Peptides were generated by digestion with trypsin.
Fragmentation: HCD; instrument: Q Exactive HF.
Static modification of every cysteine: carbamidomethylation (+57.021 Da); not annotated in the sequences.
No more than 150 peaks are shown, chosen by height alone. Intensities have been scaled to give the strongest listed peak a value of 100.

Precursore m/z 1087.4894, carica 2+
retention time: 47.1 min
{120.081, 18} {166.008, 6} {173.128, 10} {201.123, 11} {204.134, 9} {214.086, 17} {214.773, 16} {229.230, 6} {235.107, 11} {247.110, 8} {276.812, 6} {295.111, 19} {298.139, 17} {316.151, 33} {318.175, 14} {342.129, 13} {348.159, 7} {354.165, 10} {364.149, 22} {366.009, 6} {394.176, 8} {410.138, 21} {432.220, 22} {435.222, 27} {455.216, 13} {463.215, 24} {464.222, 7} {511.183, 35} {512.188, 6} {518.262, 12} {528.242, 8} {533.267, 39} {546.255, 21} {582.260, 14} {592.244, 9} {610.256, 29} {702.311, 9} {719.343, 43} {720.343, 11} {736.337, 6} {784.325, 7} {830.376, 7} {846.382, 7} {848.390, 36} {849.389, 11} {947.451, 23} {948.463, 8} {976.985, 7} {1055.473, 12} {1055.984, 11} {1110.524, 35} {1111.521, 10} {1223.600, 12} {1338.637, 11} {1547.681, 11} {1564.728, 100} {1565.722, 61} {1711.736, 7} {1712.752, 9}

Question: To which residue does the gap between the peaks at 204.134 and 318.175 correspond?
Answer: The difference is 114.041, which corresponds to asparagine (N), residue mass 114.043.

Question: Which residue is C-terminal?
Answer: Lysine, written K.

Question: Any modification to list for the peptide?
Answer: Yes. Mods: oxidation on M5.

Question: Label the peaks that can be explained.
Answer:
1564.728,y13
1565.722,y13+i
719.343,y6
533.267,y5
848.390,y7
511.183,int. TDFM[+15.9949]
1110.524,y9
316.151,b3
610.256,b5
435.222,a4
463.215,b4
947.451,y8
432.220,y4
364.149,int. TDF
546.255,b5-CH4SO
410.138,int. DFM[+15.9949]
295.111,int. FM[+15.9949]
120.081,F immonium
298.139,b3-H2O
318.175,y3
582.260,a5
455.216,int. PEDI
342.129,int. PED
1223.600,y10
720.343,y6+i
201.123,b2
849.389,y7+i
1338.637,y11
1547.681,y13-NH3
1111.521,y9+i
173.128,a2
702.311,y6-NH3
592.244,b5-H2O
204.134,y2
1712.752,y14+i
948.463,y8+i
1711.736,y14
830.376,y7-H2O
464.222,b4+i
512.188,int. TDFM[+15.9949]+i

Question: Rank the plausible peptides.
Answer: {"VTDFM[+15.9949]PEDIYVEWTNNGK": "99%"}

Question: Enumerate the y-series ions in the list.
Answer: y2, y3, y4, y5, y6, y7, y8, y9, y10, y11, y13 and y14.

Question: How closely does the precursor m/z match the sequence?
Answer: The computed m/z is 1087.4910; the error is therefore -1.4 ppm.